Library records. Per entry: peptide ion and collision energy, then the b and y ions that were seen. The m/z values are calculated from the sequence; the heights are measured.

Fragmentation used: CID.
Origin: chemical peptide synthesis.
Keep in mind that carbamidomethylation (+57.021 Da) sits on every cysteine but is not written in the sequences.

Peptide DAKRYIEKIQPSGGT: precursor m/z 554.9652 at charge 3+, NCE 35
772.415: 10000 b14^2
715.394: 5498 b12^2
623.351: 5400 b10^2
743.904: 4399 b13^2
515.282: 3601 y10^2
418.193: 3201 y5
738.912: 1200 y13^2
471.267: 900 b4
502.780: 800 b8^2
671.878: 500 b11^2
374.211: 400 b6^2
438.732: 400 b7^2
674.865: 400 y12^2
876.457: 400 b7
546.252: 300 y6
747.415: 300 b6
916.473: 300 y9
458.740: 200 y9^2
559.322: 200 b9^2
774.431: 200 y14^2
787.431: 200 y8
177.087: 100 y2

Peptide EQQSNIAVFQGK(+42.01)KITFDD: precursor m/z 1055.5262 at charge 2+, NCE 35
1240.621: 10000 y10
870.432: 5801 b8
1410.726: 4600 y12
989.007: 4299 b17^2
738.367: 4099 y6
1613.865: 3799 b14
931.494: 3601 b16^2
965.494: 3601 y8
1339.689: 3501 y11
857.960: 2000 b15^2
926.976: 1899 y16^2
1145.559: 1801 b10
1372.686: 1700 b12
1017.500: 1600 b9
497.188: 1500 y4
807.436: 1500 b14^2
908.472: 1400 y7
700.326: 1100 b6
991.005: 1000 y17^2
1093.552: 900 y9
1523.810: 900 y13
610.272: 800 y5
771.363: 800 b7
1714.912: 700 b15
396.140: 500 y3
750.894: 500 b13^2
1500.781: 400 b13
620.814: 300 y10^2
705.867: 300 y12^2
1202.580: 300 b11
386.167: 200 b3
686.846: 200 b12^2
819.430: 200 y14^2
862.946: 200 y15^2
1724.885: 200 y15
587.242: 100 b5
670.348: 100 y11^2
1637.853: 100 y14

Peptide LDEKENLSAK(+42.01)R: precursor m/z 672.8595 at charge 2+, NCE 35
558.804: 10000 y9^2
859.463: 5898 y7
503.294: 4700 y4
730.421: 4199 y6
616.378: 3201 y5
494.283: 2200 y8^2
842.425: 1500 b7
615.298: 1200 b5
416.262: 1000 y3
486.256: 600 b4
987.558: 600 y8
345.224: 500 y2
358.161: 400 b3
729.341: 400 b6
1170.600: 400 b10
229.118: 300 b2
929.457: 300 b8
1000.495: 200 b9
1116.601: 200 y9

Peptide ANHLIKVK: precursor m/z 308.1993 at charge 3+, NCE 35
426.277: 10000 y7^2
369.255: 7070 y6^2
374.276: 2759 y3
244.184: 1552 y4^2
246.181: 1552 y2
388.742: 1207 b7^2
436.230: 1035 b4
186.087: 862 b2
300.726: 862 y5^2
147.113: 690 y1
323.146: 690 b3
487.360: 690 y4
549.314: 690 b5
187.642: 517 y3^2
218.619: 517 b4^2
339.208: 517 b6^2
275.161: 345 b5^2
600.444: 345 y5

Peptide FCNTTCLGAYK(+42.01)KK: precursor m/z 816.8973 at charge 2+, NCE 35
736.435: 10000 y6
1110.598: 6699 y9
1009.550: 6499 y8
663.348: 6201 y11^2
743.363: 5000 y12^2
1325.688: 4199 y11
608.377: 3999 y4
849.519: 3201 y7
1211.645: 3201 y10
445.313: 2700 y3
679.414: 2500 y5
308.106: 2300 b2
275.208: 1200 y2
523.197: 1100 b4
784.275: 1100 b6
606.326: 1000 y10^2
1358.587: 1000 b11
897.359: 800 b7
505.279: 700 y8^2
1025.418: 700 b9
1188.481: 600 b10
422.149: 500 b3
624.245: 500 b5
1486.682: 500 b12
555.802: 400 y9^2
368.721: 300 y6^2
425.263: 200 y7^2

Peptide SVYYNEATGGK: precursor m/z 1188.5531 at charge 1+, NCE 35
1002.453: 10000 y9
839.389: 6602 y8
676.326: 5801 y7
433.241: 4700 y5
562.283: 3401 y6
362.203: 2200 y4
985.426: 1600 b9
756.320: 1100 b6
1042.448: 800 b10
827.357: 600 b7
928.405: 600 b8
627.277: 400 b5
513.234: 300 b4
350.171: 200 b3
1101.521: 200 y10

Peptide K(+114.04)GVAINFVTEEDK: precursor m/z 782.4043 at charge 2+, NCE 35
981.452: 10000 y8
1165.573: 8398 y10
583.356: 6899 b5
399.235: 5298 b3
651.838: 5098 b11^2
720.341: 5098 y6
1094.536: 4900 y9
621.273: 4600 y5
547.772: 3401 y9^2
709.352: 3000 b12^2
943.536: 3000 b8
470.272: 2800 b4
844.468: 2700 b7
1264.642: 2700 y11
1417.696: 2400 b12
697.399: 2300 b6
867.409: 2000 y7
1302.669: 1700 b11
1044.584: 1500 b9
1173.626: 1500 b10
300.167: 1300 b2
262.140: 1200 y2
472.272: 1200 b8^2
632.825: 1200 y11^2
661.335: 1100 y12^2
1321.663: 1100 y12
391.182: 800 y3
520.225: 800 y4
434.208: 600 y7^2
587.317: 600 b10^2
522.795: 400 b9^2
422.737: 300 b7^2
491.230: 300 y8^2
349.203: 200 b6^2

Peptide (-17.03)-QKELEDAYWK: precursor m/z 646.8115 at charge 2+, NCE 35
811.362: 10000 y6
682.320: 9600 y5
567.293: 7700 y4
924.446: 5801 y7
1053.489: 4500 y8
333.192: 3799 y2
726.330: 3799 b6
482.261: 3000 b4
496.255: 3000 y3
240.134: 2600 b2
369.177: 2300 b3
611.304: 2200 b5
960.431: 2100 b8
480.719: 1801 b8^2
1146.510: 1500 b9
797.368: 1100 b7
591.295: 300 y9^2
573.759: 200 b9^2
341.663: 100 y5^2
399.187: 100 b7^2

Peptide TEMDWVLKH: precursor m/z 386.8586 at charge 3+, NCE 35
464.739: 10000 y7^2
529.260: 2800 y8^2
231.098: 2000 b2
341.705: 1400 y5^2
156.077: 600 y1
399.219: 500 y6^2
397.256: 400 y3
477.165: 400 b4
502.250: 300 b8^2
496.324: 100 y4
663.244: 100 b5
682.404: 100 y5

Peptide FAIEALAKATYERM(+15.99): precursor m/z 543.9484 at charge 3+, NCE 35
706.366: 10000 y12^2
649.824: 4700 y11^2
585.303: 2400 y10^2
219.113: 1700 b2
741.885: 1500 y13^2
493.242: 1100 y8^2
614.260: 1000 y4
786.345: 1000 y6
451.197: 800 y3
716.398: 800 b7
458.269: 700 b9^2
715.308: 700 y5
332.197: 500 b3
508.792: 500 b10^2
732.896: 500 b13^2
422.750: 400 b8^2
461.239: 400 b4
532.277: 400 b5
645.361: 400 b6
307.634: 200 y4^2
549.784: 200 y9^2
915.530: 200 b9
322.154: 100 y2
393.676: 100 y6^2
844.493: 100 b8

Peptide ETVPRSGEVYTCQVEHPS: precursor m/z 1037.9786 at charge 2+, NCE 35
936.931: 10000 b16^2
1735.796: 2700 b15
922.933: 1700 y16^2
973.457: 1300 y17^2
873.399: 1200 y15^2
1606.753: 1100 b14
985.457: 900 b17^2
856.416: 800 b8
955.484: 700 b9
1118.548: 700 b10
1219.595: 700 b11
1872.854: 600 b16
1120.473: 400 y9
1507.685: 400 b13
957.409: 300 y8
1379.626: 300 b12
340.162: 200 y3
469.204: 200 y4
560.740: 200 y9^2
727.373: 200 b7
754.346: 200 b13^2
868.401: 200 b15^2
559.777: 100 b10^2
583.320: 100 b5
803.880: 100 b14^2
1492.637: 100 y13

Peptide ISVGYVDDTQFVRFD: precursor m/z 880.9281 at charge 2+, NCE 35
814.409: 10000 b14^2
849.399: 9771 b8
437.214: 8862 y3
1142.511: 7954 y9
740.875: 7500 b13^2
1241.580: 5229 y10
1324.642: 5000 b12
824.386: 4773 y14^2
731.336: 3865 y12^2
780.870: 3865 y13^2
683.351: 3181 y5
536.283: 2954 y4
1027.484: 2954 y8
811.410: 2273 y6
734.372: 2046 b7
912.457: 1818 y7
1078.505: 1818 b10
619.345: 1364 b6
1461.664: 1364 y12
1225.573: 1136 b11
1404.643: 1136 y11
621.293: 909 y10^2
1480.743: 909 b13
950.447: 682 b9
514.246: 454 y8^2
520.277: 454 b5
300.192: 227 b3
1647.765: 227 y14

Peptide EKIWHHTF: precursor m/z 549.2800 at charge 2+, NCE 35
541.252: 10000 y4
466.741: 6499 b7^2
840.415: 2500 y6
484.759: 1899 y7^2
404.193: 1801 y3
371.229: 1600 b3
727.331: 1600 y5
831.426: 1200 b6
694.367: 1100 b5
267.134: 900 y2
258.145: 800 b2
557.308: 500 b4
420.711: 300 y6^2
166.086: 200 y1
416.217: 200 b6^2
932.474: 200 b7
347.687: 100 b5^2